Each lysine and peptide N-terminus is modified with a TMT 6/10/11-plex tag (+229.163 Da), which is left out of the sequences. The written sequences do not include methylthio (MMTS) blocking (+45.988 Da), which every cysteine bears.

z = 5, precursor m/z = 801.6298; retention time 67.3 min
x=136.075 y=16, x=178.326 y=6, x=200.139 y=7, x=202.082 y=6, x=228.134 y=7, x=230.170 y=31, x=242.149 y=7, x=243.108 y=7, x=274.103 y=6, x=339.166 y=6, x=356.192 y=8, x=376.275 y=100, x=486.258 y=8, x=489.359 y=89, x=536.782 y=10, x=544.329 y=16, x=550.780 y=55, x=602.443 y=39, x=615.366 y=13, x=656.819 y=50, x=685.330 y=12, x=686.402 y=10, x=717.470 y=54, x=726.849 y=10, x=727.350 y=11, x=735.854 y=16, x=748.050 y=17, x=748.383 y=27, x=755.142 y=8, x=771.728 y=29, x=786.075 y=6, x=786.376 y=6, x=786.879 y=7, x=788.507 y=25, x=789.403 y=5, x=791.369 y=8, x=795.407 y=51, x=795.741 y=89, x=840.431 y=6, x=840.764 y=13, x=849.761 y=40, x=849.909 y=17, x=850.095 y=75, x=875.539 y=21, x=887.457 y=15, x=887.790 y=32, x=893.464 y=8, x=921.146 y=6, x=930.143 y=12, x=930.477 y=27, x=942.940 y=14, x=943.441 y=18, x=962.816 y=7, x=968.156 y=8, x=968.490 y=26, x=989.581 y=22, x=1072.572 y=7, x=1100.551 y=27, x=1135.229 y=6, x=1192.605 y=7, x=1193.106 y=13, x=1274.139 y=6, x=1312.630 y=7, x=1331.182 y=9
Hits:
* QREEQAEPDGTEVADKAAYLQNLNSADLLK (99%)
Mods: only the fixed ones | Molecular formula: C164[13C]12H286N43[15N]3O59 | Calculated monoisotopic mass: 4003.1107 Da | Share of listed intensity explained: 91% | Cleavages seen: 21 of 29 | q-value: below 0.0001 | Protein: Myosin-1 (Myh1, Q5SX40) | Protein positions: 371-400
Identified fragments: 136.075 immonium Y | 200.139 int(NL-28) | 202.082 int(NS) | 228.134 int(NL) | 230.170 intact tag | 242.149 int(LQ) | 243.108 int(QN) | 274.103 int(DGT) | 356.192 int(LQN) | 376.275 y1 | 486.258 b6^2 | 489.359 y2 | 544.329 int(ADK) | 550.780 b7^2 | 602.443 y3 | 615.366 int(ADKA) | 656.819 b9^2 | 685.330 b10^2 | 717.470 y4 | 726.849 b11-18^2 | 727.350 b11-18^2 13C | 735.854 b11^2 | 748.050 b16^3 | 748.383 b16^3 13C | 771.728 b17^3 | 788.507 y5 | 791.369 b12-18^2 | 795.407 b18^3 | 795.741 b18^3 13C | 849.761 b19^3 | 849.909 b13^2 | 850.095 b19^3 13C | 875.539 y6 | 887.457 b20^3 | 887.790 b20^3 13C | 930.143 b21^3 | 930.477 b21^3 13C | 942.940 b15^2 | 943.441 b15^2 13C | 968.156 b22^3 | 968.490 b22^3 13C | 989.581 y7 | 1100.551 b7 | 1192.605 b18^2 | 1193.106 b18^2 13C | 1274.139 b19^2 | 1312.630 b9

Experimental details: The biological source of the sample is Mus musculus. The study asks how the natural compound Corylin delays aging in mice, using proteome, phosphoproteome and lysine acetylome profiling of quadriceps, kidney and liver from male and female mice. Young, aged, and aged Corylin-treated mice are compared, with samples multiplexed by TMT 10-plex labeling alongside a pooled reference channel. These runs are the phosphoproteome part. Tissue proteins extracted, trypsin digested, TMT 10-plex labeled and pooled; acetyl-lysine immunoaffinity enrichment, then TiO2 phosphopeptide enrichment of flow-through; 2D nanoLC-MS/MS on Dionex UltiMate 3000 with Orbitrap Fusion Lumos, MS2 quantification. Conditions of this sample: strain: C57BL/6J; material: quadriceps muscle; extract: TiO2 phosphopeptide enrichment (acetyl-lysine flow-through); sex: female; mixed groups: young, aged, aged + Corylin, pooled reference. Peptides were produced with trypsin as the protease. The spectra were recorded on Orbitrap Fusion Lumos.